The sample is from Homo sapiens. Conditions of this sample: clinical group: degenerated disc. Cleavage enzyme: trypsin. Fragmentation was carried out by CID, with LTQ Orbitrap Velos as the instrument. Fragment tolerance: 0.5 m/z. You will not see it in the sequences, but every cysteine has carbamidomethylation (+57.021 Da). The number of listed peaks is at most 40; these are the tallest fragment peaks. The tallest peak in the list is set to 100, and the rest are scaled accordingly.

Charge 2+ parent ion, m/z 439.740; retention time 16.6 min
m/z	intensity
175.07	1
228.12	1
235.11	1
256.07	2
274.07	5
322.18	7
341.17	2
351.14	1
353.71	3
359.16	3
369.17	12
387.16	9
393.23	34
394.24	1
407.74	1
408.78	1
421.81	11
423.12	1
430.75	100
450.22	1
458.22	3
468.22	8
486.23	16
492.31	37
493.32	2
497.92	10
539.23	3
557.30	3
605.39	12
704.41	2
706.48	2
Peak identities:
- 322.18: y2 +FR
- 393.23: y3 +A
- 486.23: b4
- 557.30: b5 +A
- 704.41: b6 +F
- 468.22: b4-H2O
- 539.23: b5-H2O
- 458.22: a4
- 430.75: p-H2O 2+
- 394.24: y3 13C
First choice: EVKEAFR (confidence 0.55) or DIKEAFR (confidence 0.30)
Precursor neutral mass: 877.465 Da